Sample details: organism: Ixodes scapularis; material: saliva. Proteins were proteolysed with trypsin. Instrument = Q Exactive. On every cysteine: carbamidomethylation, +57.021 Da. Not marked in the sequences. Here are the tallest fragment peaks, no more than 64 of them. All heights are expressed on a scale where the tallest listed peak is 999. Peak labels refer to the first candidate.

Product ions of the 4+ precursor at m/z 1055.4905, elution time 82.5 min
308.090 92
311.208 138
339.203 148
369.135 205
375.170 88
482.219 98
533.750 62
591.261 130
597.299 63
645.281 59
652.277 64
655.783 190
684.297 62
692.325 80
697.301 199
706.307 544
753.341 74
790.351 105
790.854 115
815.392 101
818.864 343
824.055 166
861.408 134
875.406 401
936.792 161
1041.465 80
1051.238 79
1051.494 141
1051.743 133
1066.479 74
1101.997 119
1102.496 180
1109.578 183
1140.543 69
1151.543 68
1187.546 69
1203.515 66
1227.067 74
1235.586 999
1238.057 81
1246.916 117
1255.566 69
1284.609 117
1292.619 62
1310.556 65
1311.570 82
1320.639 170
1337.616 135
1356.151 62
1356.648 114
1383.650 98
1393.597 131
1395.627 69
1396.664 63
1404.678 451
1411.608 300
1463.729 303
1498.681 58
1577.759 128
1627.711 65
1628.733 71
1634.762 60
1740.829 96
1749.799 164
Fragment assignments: 753.341 [y6], 1041.465 [y8 +CK], 1140.543 [y9 +V], 1255.566 [y10 +D], 1383.650 [y11 +K], 692.325 [y11^2], 1498.681 [y12 +D], 1627.711 [y13 +E], 1101.997 [y18^2], 1151.543 [y19^2 +V], 1235.586 [y21^2 +PA], 824.055 [y21^3], 1320.639 [y23^2 +GL], 1356.151 [y24^2 +A], 1404.678 [y25^2 +P], 936.792 [y25^3], 1337.616 [y35^3], 369.135 [b3 +AHC], 482.219 [b4 +I], 645.281 [b5 +Y], 815.392 [b7 +GL], 1066.479 [b9 +HN], 533.750 [b9^2], 591.261 [b10^2 +D], 1310.556 [b11 +E], 655.783 [b11^2], 1411.608 [b12 +T], 706.307 [b12^2], 790.351 [b14^2 +PA], 818.864 [b15^2 +G], 1749.799 [b16 +L], 875.406 [b16^2], 1227.067 [y21-NH3^2], 684.297 [b6-H2O], 1393.597 [b12-H2O], 697.301 [b12-H2O^2], 1238.057 [b23-H2O^2], 1051.238 [p-NH3^4], 339.203 [internal-PAGL], 790.854 [b14^2 iso1], 1051.494 [p-NH3^4 iso1], 1051.743 [p-NH3^4 iso2], 1102.496 [y18^2 iso1], 1311.570 [b11 iso1], 1356.648 [y24^2 iso1]
Peptide call: AHCIYGLHNDETPAGLPAVAEEFVEDKDVCKNYEEAK
Estimated confidence: 99%
Elemental formula: C183H276N48O63S2; Theoretical neutral mass: 4217.9310 Da; Matched intensity: 79%; Bond coverage: 22 of 36; Source protein: Albumin (ALB, P49065); Protein's organism: Oryctolagus cuniculus; Measured neutral mass: 4217.933 Da; Residues the ladder does not order: A1-H2, G6-L7, H8-N9, P17-A18, A20-V24, C30-K31, N32-K37